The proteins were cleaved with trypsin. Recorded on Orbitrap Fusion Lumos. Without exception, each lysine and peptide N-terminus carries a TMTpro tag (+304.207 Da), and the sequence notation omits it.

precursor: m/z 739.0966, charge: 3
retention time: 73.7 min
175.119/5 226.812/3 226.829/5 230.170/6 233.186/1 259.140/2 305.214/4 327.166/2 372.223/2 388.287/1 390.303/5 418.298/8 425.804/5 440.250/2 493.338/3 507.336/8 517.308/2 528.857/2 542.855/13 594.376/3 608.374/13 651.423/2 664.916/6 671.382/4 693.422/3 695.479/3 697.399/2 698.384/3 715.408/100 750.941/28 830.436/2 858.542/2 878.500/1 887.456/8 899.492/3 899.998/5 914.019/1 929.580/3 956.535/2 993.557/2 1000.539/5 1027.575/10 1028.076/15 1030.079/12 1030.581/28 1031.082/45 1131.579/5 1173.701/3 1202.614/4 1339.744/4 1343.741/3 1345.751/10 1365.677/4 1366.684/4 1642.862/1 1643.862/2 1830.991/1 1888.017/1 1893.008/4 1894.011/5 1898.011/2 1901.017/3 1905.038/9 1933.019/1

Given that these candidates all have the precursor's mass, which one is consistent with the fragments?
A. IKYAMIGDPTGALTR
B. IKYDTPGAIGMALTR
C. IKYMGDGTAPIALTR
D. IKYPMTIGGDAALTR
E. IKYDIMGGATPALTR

A fits best.

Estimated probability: 0.99
Marked peaks: 175.119 (y1), 517.308 (y5), 715.408 (y7), 830.436 (y8), 887.456 (y9), 1000.539 (y10), 1131.579 (y11), 1202.614 (y12), 1365.677 (y13), 899.492 (y14++), 418.298 (b1), 425.804 (b2++), 507.336 (b3++), 542.855 (b4++), 608.374 (b5++), 664.916 (b6++), 693.422 (b7++), 750.941 (b8++), 878.500 (b11++), 914.019 (b12++), 259.140 (y2-NH3), 372.223 (y3-NH3), 697.399 (y7-H2O), 698.384 (y7-NH3), 390.303 (a1), 327.166 (int PTGA), 440.250 (int PTGAL), 305.214 (cleaved tag), 899.998 (y14++ iso1), 1366.684 (y13 iso1)